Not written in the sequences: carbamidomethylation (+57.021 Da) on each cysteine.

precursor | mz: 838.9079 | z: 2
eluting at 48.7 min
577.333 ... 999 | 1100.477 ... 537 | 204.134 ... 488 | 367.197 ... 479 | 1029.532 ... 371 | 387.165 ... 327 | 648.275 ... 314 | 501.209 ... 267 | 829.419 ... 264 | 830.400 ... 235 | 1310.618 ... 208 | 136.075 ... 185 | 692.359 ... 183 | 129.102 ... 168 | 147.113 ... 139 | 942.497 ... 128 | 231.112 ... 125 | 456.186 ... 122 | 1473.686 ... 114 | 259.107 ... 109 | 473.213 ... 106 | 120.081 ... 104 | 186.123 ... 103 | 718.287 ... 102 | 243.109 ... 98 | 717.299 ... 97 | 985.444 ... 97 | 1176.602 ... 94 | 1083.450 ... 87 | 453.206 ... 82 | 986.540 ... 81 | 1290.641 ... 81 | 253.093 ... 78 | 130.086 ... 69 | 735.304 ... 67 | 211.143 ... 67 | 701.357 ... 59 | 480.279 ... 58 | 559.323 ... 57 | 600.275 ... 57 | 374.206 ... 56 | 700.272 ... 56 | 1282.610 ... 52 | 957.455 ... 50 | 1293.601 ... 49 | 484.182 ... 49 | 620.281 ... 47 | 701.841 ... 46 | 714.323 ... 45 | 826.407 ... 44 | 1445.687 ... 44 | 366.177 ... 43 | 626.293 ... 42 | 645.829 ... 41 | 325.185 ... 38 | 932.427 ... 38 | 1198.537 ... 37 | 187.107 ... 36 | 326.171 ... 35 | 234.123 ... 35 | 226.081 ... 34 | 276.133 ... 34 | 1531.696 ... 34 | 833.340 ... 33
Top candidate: (-17.03)-QFQNFSLHDPLYGK
Match probability: 99%
Elemental formula: C79H109N19O22; Share of listed intensity explained: 89%; Species: Homo sapiens; Measured neutral mass: 1675.801 Da; Order taken from the database: Q1-F2
Identified fragments: 147.113 y1, 204.134 y2, 367.197 y3, 480.279 y4, 577.333 y5, 692.359 y6, 829.419 y7, 942.497 y8, 1029.532 y9, 1176.602 y10, 1290.641 y11, 645.829 y11^2+, 259.107 b2, 387.165 b3, 501.209 b4, 648.275 b5, 735.304 b6, 985.444 b8, 1100.477 b9, 1310.618 b11, 1473.686 b12, 129.102 y1-H2O, 130.086 y1-NH3, 186.123 y2-H2O, 187.107 y2-NH3, 484.182 b4-NH3, 717.299 b6-H2O, 718.287 b6-NH3, 1083.450 b9-NH3, 231.112 a2, 473.213 a4, 620.281 a5, 957.455 a8, 1445.687 a12, 830.400 parent-NH3^2+, 211.143 int PL, 243.109 int QN, 253.093 int HD, 276.133 int FQ, 326.171 int DPL, 366.177 int LHD, 374.206 int PLY, 453.206 int SLHD, 120.081 immonium F, 136.075 immonium Y

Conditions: Sample origin: Homo sapiens. The peptide ions were fragmented by HCD.